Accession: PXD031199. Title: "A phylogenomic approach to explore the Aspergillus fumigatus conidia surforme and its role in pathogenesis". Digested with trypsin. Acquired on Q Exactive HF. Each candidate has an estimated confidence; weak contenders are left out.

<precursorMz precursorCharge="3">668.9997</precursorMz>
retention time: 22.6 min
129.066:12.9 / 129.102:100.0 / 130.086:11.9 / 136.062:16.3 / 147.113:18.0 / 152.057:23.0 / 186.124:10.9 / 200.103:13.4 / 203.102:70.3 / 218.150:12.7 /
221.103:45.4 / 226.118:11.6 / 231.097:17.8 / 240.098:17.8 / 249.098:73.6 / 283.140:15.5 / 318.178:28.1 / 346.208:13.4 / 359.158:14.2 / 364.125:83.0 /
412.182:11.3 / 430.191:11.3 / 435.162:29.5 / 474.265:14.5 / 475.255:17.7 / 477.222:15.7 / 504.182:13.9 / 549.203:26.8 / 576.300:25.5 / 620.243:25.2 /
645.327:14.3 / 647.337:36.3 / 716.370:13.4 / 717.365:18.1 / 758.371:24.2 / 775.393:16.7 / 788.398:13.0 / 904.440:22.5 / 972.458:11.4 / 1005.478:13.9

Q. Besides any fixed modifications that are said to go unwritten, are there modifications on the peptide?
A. Modifications to report: none.

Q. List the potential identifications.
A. KGEGKATEQATEQATEQAK
Conf.: very high

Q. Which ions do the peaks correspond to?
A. 129.102 (y1-H2O), 647.337 (y6), 576.300 (y5), 758.371 (y7-NH3), 904.440 (y8), 147.113 (y1), 475.255 (y4), 775.393 (y7), 359.158 (TEQ internal), 1005.478 (y9), 346.208 (y3), 218.150 (y2), 130.086 (y1-NH3), 430.191 (ATEQ internal), 186.124 (b2)